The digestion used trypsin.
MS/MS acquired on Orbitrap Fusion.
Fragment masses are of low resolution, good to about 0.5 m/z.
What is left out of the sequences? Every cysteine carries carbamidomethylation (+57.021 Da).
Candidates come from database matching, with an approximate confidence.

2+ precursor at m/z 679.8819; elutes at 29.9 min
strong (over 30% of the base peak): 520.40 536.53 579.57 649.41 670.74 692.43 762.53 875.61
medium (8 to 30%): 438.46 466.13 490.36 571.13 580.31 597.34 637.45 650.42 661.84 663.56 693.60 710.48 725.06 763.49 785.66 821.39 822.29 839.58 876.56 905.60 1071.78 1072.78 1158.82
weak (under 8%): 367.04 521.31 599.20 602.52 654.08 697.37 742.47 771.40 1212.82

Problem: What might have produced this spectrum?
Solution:
1. EASPVLLEPIYK	99%

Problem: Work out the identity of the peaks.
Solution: 520.40 (y4) | 649.41 (y5) | 762.53 (y6) | 875.61 (y7) | 438.46 (y7++) | 1071.78 (y9) | 536.53 (y9++) | 1158.82 (y10) | 597.34 (b6) | 710.48 (b7) | 839.58 (b8) | 571.13 (y10-H2O++) | 692.43 (b7-H2O) | 670.74 (precursor-H2O++) | 521.31 (y4 isotope) | 650.42 (y5 isotope) | 693.60 (b7-H2O isotope) | 763.49 (y6 isotope) | 876.56 (y7 isotope) | 1072.78 (y9 isotope)

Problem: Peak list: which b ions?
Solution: b6, b7 and b8.

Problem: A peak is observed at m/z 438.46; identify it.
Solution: That's y7++ at m/z 438.46, in other words the last 7 residues (LLEPIYK), charge 2+.

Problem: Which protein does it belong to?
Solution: Elongation factor G (fusA, A0AAC9QUZ2), residues 591 to 602; number of other genes with the same peptide: 1.

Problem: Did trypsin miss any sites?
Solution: Count: 0.